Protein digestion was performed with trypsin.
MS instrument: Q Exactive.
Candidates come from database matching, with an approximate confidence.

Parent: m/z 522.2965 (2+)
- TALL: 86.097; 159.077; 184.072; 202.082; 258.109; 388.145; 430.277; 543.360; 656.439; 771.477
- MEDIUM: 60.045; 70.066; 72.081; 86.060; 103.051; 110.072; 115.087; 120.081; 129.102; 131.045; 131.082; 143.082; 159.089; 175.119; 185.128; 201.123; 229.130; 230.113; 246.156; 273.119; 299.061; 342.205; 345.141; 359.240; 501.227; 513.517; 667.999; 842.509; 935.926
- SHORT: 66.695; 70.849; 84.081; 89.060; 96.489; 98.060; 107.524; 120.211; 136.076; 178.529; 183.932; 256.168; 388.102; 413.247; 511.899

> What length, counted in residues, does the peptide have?
It contains 10 residues.

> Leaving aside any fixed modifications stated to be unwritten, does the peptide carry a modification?
Yes, it is modified: carbamylation on the N-terminus.

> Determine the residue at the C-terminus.
R, that is, arginine.

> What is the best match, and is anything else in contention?
[Carbamyl]-SAADIIALAR
Estimated probability: 90%

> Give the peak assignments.
imm S: 60.045
imm L/I: 86.097
a1: 103.051
int AA-CO: 115.087
b1: 131.045
int AA: 143.082
y1: 175.119
b2-H2O: 184.072
int IA: 185.128
b2: 202.082
y2-NH3: 229.130
y2: 246.156
int AAD: 258.109
b3: 273.119
int DII: 342.205
y3: 359.240
b4: 388.145
y4-NH3: 413.247
y4: 430.277
b5: 501.227
y5: 543.360
y6: 656.439
y7: 771.477
y8: 842.509

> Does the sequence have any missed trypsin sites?
No.

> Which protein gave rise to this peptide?
Dihydropyrimidinase-related protein 1 (CRMP1, Q14194), residues 259 to 268.

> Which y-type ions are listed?
y1, y2, y3, y4, y5, y6, y7 and y8.

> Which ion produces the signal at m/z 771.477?
At m/z 771.477 the ion is y7, which denotes the last 7 residues (DIIALAR), charge 1+.